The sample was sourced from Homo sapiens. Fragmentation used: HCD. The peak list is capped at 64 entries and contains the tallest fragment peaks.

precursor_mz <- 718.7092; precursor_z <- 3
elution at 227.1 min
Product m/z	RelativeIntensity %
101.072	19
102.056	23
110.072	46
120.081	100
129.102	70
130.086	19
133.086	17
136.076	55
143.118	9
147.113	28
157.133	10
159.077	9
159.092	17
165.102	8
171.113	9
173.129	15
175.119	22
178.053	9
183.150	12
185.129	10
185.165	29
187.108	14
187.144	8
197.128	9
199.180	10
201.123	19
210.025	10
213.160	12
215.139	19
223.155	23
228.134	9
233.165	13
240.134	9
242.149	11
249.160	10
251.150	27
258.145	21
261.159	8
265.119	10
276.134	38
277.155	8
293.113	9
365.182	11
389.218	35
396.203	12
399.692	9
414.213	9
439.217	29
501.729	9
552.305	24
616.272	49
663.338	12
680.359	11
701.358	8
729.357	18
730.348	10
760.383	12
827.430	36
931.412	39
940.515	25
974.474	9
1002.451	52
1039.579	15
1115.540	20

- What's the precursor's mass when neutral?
  (m/z − 1.00728) × 3 = 2153.106 Da.

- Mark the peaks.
  147.113 y1 +K, 439.217 y3 +YE, 552.305 y4 +L, 680.359 y5 +Q, 827.430 y6 +F, 940.515 y7 +I, 1039.579 y8 +V, 251.150 b2 +HL, 414.213 b3 +Y, 616.272 b5 +SD, 729.357 b6 +L, 365.182 b6(2+), 931.412 b8 +SD, 1002.451 b9 +A, 501.729 b9(2+), 1115.540 b10 +L, 129.102 y1-18, 130.086 y1-17, 258.145 y2-18, 663.338 y5-17, 396.203 b3-18, 399.692 b7-18(2+), 223.155 a2, 701.358 a6, 157.133 internal AL-28, 173.129 internal LS-28, 185.129 internal AL, 185.165 internal LV-28, 201.123 internal LS, 213.160 internal LV, 233.165 internal IF-28, 242.149 internal QL, 249.160 internal LY-28, 261.159 internal IF, 265.119 internal YE-28, 276.134 internal FQ, 277.155 internal LY, 293.113 internal YE, 389.218 internal IFQ, 101.072 imm(Q), 102.056 imm(E), 110.072 imm(H), 120.081 imm(F), 136.076 imm(Y)

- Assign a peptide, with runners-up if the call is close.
  HLYSDLSDALVIFQLYEK
Estimated probability: 99%
Could also be: n/a

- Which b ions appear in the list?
  b2, b3, b5, b6, b8, b9 and b10.

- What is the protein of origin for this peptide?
  Plastin-2 (LCP1, P13796), residues 415 to 432.

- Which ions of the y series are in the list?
  y1, y3, y4, y5, y6, y7 and y8.